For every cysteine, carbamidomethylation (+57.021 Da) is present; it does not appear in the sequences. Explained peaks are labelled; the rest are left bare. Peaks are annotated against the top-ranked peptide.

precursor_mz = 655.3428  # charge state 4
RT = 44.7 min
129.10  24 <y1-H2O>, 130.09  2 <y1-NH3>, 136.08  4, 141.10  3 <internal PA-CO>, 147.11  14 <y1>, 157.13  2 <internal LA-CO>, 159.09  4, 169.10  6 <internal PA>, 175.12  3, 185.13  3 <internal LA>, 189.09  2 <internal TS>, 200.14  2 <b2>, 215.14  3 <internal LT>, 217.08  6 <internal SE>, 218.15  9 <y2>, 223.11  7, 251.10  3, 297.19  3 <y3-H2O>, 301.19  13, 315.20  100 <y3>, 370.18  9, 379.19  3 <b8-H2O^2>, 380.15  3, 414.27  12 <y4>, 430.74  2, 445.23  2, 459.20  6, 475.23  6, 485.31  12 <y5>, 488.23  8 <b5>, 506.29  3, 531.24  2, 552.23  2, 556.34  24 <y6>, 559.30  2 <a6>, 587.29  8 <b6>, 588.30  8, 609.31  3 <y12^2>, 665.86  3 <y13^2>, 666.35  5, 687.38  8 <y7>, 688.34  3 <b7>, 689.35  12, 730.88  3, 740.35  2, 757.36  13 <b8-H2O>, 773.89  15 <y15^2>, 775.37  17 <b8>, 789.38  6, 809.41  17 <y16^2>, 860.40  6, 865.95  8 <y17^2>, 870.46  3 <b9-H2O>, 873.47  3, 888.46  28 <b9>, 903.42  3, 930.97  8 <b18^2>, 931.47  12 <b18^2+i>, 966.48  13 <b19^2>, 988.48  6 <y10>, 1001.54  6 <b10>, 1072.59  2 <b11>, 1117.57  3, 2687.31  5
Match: KAGCAVTSLLASELTKDDAMAAVPAK - 99%
Molecular formula: C111H192N30O38S2; Theoretical neutral mass: 2617.3455 Da; Mass error: -1.3 ppm; Matched intensity: 77%; Cleavages seen: 19 of 25; From protein: Protein diaphanous homolog 1 (DIAPH1, O60610); Location: 1224-1249; Measured neutral mass: 2617.342 Da; Order taken from the database: K1-A2, G3-A5, S12-E13, T15-K16

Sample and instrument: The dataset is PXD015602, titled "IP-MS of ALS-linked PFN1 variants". Origin (species): Homo sapiens. The digesting enzyme was trypsin. Fragmentation: HCD; instrument: Q Exactive.